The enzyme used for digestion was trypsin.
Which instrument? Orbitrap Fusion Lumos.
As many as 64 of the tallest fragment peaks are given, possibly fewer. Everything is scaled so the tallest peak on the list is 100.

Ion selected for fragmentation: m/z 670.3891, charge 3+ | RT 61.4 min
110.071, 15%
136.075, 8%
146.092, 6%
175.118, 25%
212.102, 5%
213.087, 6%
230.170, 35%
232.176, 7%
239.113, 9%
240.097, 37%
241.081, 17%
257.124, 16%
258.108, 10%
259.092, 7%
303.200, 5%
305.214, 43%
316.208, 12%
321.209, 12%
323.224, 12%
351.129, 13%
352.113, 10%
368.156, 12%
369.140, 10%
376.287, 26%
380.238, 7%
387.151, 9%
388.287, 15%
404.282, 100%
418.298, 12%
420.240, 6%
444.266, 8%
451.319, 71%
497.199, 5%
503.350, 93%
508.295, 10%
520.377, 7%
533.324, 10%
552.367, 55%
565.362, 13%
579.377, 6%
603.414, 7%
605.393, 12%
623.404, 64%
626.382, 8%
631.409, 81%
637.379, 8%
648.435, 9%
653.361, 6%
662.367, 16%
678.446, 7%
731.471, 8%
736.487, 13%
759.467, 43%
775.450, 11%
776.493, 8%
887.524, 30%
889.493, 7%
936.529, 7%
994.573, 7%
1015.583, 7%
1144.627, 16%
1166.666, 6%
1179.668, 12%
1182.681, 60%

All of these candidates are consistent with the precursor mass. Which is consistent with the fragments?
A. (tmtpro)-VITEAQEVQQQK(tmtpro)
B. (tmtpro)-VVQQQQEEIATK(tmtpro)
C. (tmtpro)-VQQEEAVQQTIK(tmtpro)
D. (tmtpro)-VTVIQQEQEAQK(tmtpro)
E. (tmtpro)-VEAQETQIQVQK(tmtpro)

Candidate B: (tmtpro)-VVQQQQEEIATK(tmtpro). The counts of b and y ions that match are 3 for A, 12 for B, 2 for C, 3 for D and 5 for E.

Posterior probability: 99%
Peak assignments:
451.32  y1
552.37  y2
623.40  y3
736.49  y4
994.57  y6
404.28  b1
503.35  b2
631.41  b3
759.47  b4
887.52  b5
1015.58  b6
1144.63  b7
605.39  y3-H2O
303.20  y3-H2O++
376.29  a1
603.41  a3
731.47  a4
240.10  internal-QE-H2O
241.08  internal-EE-H2O
257.12  internal-QQ
258.11  internal-QE
259.09  internal-EE
369.14  internal-QEE-H2O
387.15  internal-QEE
305.21  whole tag